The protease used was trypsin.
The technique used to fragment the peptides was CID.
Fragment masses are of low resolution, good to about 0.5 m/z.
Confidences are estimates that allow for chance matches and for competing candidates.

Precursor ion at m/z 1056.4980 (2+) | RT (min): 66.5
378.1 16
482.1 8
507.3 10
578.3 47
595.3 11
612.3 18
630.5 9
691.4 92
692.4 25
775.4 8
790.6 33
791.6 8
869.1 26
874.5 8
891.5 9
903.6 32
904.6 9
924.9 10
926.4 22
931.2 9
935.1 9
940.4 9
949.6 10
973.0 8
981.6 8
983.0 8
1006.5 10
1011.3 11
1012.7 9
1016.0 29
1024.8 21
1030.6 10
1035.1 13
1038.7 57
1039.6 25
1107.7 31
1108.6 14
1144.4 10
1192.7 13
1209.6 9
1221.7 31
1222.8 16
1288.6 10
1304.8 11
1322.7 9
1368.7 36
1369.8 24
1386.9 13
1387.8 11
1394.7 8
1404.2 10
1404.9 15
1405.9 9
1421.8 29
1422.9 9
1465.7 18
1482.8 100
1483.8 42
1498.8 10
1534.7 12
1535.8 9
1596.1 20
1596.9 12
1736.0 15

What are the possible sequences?
#1 NEDGTINM[Oxidation]NGFLVLAESSGK (99%)

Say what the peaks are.
m/z 1482.8: y14
m/z 691.4: y7
m/z 578.3: y6
m/z 1483.8: y14 M+1
m/z 1368.7: y13
m/z 790.6: y8
m/z 903.6: y9
m/z 1107.7: y11
m/z 1221.7: y12
m/z 1421.8: b13
m/z 692.4: y7 M+1
m/z 1369.8: y13 M+1
m/z 1465.7: y14-NH3
m/z 612.3: b6-H2O
m/z 1222.8: y12 M+1
m/z 378.1: y4
m/z 1108.6: y11 M+1
m/z 1534.7: b14
m/z 507.3: y5
m/z 891.5: b8
m/z 935.1: y18++
m/z 904.6: y9 M+1
m/z 1209.6: b11
m/z 1422.9: b13 M+1
m/z 1535.8: b14 M+1
m/z 1322.7: b12
m/z 791.6: y8 M+1

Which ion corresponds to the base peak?
The ion y14 accounts for m/z 1482.8: the last 14 residues (NMNGFLVLAESSGK), charge 1+.

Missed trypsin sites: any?
Missed cleavages: none.

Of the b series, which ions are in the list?
b8, b11, b12, b13 and b14.